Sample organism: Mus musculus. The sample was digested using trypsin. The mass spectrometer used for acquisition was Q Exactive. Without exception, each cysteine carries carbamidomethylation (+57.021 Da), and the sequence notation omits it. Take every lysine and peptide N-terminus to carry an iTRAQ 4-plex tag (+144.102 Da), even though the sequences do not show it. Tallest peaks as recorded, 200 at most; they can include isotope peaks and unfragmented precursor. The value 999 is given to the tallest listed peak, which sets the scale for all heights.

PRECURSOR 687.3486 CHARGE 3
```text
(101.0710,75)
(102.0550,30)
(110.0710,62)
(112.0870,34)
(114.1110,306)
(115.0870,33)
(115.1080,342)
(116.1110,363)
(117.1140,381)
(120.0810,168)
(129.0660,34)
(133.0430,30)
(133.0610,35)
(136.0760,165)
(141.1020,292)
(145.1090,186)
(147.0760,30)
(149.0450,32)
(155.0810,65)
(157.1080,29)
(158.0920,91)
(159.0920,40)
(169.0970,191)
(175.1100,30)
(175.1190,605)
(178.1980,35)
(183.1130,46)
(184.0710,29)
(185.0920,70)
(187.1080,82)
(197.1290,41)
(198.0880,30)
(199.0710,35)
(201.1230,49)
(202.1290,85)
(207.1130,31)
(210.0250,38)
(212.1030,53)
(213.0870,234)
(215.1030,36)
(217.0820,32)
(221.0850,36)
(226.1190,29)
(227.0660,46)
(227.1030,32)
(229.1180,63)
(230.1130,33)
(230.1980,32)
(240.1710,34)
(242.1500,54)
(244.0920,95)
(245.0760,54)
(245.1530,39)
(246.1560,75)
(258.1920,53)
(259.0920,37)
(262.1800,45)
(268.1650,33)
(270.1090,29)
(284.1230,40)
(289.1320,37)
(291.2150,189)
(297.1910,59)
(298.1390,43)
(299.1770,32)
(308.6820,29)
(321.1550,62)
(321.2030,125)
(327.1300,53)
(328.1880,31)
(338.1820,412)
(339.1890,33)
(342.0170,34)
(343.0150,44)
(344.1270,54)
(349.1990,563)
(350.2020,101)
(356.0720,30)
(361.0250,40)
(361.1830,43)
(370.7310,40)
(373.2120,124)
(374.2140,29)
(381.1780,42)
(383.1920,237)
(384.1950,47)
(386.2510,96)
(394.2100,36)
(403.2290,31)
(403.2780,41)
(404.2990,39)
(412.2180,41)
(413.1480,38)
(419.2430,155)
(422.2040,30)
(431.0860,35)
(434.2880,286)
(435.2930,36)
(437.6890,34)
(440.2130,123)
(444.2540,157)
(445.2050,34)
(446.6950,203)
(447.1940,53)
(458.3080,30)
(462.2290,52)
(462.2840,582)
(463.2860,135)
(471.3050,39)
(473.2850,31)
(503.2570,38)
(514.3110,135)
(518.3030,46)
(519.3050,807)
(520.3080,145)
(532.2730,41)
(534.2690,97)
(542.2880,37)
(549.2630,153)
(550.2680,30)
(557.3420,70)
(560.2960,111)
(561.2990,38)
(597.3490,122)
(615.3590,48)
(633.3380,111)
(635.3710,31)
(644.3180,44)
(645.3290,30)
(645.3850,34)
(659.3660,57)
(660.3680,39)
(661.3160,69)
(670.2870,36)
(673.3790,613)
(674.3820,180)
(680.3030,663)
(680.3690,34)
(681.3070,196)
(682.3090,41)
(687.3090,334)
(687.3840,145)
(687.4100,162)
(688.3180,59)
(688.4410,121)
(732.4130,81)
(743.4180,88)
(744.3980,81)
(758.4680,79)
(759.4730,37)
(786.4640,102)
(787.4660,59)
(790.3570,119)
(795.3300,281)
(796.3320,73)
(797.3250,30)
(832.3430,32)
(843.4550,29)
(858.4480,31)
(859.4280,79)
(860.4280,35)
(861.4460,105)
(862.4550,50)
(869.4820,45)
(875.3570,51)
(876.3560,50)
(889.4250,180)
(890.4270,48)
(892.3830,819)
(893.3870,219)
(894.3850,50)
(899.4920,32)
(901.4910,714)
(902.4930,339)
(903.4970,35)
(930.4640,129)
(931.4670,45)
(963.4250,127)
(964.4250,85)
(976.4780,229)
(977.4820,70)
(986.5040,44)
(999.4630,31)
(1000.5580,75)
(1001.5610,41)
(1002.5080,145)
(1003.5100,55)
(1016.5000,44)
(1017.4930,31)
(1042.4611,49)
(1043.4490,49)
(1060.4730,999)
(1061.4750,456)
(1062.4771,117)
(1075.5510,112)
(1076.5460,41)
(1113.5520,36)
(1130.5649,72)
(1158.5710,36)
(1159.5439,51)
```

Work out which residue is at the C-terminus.
Residue: arginine (R).

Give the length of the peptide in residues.
It has 19 residues.

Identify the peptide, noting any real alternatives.
- GFIGPGIDVPAPDMSTGER (prob. 0.99)

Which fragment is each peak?
102.0550  imm E
112.0870  imm R-17
114.1110  reporter
115.1080  reporter
116.1110  reporter
117.1140  reporter
120.0810  imm F
141.1020  internal PA-28
145.1090  tag ion
155.0810  internal GP
157.1080  y1-18
158.0920  y1-17
169.0970  internal PA
175.1190  y1
185.0920  internal PD-28
187.1080  internal DV-28
197.1290  internal VP
201.1230  internal ID-28
202.1290  b1
212.1030  internal GPG
213.0870  internal PD
215.1030  internal DV
229.1180  internal ID
268.1650  internal IGP
284.1230  internal APD
321.2030  a2
328.1880  internal IDV
344.1270  internal PDM
349.1990  b2
350.2020  b2 M+1
361.1830  y3
381.1780  internal PAPD
383.1920  internal PGID
384.1950  internal PGID M+1
434.2880  a3
435.2930  a3 M+1
437.6890  y8-18^2
445.2050  y4-17
446.6950  y8^2
447.1940  y8^2 M+1
462.2290  y4
462.2840  b3
463.2860  b3 M+1
519.3050  b4
520.3080  b4 M+1
549.2630  y5
550.2680  y5 M+1
645.3850  a6
673.3790  b6
674.3820  b6 M+1
680.3030  y6
681.3070  y6 M+1
682.3090  y6 M+2
758.4680  a7
759.4730  a7 M+1
786.4640  b7
787.4660  b7 M+1
795.3300  y7
796.3320  y7 M+1
875.3570  y8-17
876.3560  y8-17 M+1
892.3830  y8
893.3870  y8 M+1
894.3850  y8 M+2
901.4910  b8
902.4930  b8 M+1
903.4970  b8 M+2
963.4250  y9
964.4250  y9 M+1
1000.5580  b9
1001.5610  b9 M+1
1042.4611  y10-18
1043.4490  y10-17
1060.4730  y10
1061.4750  y10 M+1
1062.4771  y10 M+2
1159.5439  y11

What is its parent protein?
Glutamate dehydrogenase 1, mitochondrial (Glud1, P26443), residues 213 to 231.

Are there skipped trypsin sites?
None present.

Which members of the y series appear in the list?
y1, y3, y4, y5, y6, y7, y8, y9, y10 and y11.